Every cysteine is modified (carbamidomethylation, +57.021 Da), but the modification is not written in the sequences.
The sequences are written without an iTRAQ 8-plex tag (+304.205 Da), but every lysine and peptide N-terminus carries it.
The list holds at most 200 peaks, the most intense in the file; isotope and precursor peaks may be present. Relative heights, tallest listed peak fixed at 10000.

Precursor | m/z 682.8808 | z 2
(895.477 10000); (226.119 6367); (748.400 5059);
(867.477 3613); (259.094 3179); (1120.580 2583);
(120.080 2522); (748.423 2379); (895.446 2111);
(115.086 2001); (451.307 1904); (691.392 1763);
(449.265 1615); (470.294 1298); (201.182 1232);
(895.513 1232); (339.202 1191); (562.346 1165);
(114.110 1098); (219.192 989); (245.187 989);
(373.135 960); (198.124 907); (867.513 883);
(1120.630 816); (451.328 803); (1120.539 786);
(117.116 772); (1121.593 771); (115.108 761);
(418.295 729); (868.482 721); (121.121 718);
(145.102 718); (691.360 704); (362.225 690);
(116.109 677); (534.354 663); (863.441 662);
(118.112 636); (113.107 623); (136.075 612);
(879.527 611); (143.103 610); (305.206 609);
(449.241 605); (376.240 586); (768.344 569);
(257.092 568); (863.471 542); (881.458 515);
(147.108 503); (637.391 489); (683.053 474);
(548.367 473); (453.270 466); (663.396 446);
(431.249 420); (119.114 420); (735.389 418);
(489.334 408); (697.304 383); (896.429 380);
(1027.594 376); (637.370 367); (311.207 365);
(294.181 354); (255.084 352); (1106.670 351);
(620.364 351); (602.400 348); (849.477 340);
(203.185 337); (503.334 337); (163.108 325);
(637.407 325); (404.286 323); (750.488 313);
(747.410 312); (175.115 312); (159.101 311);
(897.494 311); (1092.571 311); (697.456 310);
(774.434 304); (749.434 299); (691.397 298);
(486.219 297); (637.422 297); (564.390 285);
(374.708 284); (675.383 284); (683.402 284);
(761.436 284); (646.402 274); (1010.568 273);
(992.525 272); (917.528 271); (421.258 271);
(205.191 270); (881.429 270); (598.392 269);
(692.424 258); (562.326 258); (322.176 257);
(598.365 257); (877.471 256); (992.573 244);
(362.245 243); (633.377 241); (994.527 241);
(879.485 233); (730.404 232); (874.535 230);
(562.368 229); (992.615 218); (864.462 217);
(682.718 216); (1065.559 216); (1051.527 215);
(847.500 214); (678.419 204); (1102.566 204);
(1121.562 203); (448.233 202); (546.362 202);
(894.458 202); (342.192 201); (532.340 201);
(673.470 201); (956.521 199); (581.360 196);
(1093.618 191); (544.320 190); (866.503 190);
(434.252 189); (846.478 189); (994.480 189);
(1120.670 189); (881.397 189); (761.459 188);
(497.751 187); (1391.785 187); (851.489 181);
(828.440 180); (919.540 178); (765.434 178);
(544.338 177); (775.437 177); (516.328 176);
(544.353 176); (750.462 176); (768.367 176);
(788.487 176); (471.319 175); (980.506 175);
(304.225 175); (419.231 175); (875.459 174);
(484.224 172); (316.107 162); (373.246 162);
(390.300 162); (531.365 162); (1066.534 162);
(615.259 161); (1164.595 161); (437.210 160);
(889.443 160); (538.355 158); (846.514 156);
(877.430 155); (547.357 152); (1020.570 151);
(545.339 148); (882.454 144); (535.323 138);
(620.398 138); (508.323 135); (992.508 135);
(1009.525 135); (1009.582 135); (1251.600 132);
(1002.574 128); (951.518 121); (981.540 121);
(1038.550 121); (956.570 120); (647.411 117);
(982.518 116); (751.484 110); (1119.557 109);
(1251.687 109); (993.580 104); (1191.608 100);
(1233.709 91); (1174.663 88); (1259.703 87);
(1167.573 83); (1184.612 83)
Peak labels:
| m/z | ion |
|---|---|
| 245.187 | y2 +IL |
| 373.246 | y3 +Q |
| 470.294 | y4 +P |
| 362.225 | b1 +G |
| 449.265 | b2 +S |
| 562.346 | b3 +I |
| 691.392 | b4 +E |
| 748.423 | b5 +G |
| 895.477 | b6 +F |
| 992.525 | b7 +P |
| 1120.580 | b8 +Q |
| 453.270 | y4-NH3 |
| 431.249 | b2-H2O |
| 544.338 | b3-H2O |
| 730.404 | b5-H2O |
| 877.471 | b6-H2O |
| 1102.566 | b8-H2O |
| 534.354 | a3 |
| 663.396 | a4 |
| 867.477 | a6 |
| 339.202 | internal-PQI |
| 113.107 | tag reporter |
| 114.110 | tag reporter |
| 115.108 | tag reporter |
| 116.109 | tag reporter |
| 117.116 | tag reporter |
| 118.112 | tag reporter |
| 119.114 | tag reporter |
| 121.121 | tag reporter |
| 868.482 | a6 iso1 |
Proposed peptide: GSIEGFPQIL (confidence 0.99)
Modified residues: only the fixed ones | Molecular formula: C56[13C]7H101N14[15N]O18 | Calculated mass: 1363.7654 Da | Mass error: -13.5 ppm | Backbone bonds with an ion: 8 of 9 | Measured neutral mass: 1363.747 Da
Probably co-isolated: ALMDQMAVIATEEYR, 3+, precursor 682.34. Ions: b2 489.334, y6 768.344, y7 881.429, y9 1051.527, b8 1164.595

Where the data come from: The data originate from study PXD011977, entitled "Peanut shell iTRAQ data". Organism of origin: Arachis hypogaea. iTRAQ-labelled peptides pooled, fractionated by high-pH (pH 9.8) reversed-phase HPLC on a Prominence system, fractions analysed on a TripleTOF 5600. Experimental condition: run type: fraction series; material: shell; extract: high-pH reversed-phase peptide fraction; itraq channels: mixed treatment conditions. The protease used was trypsin. Mass spectrometer used: TripleTOF 5600.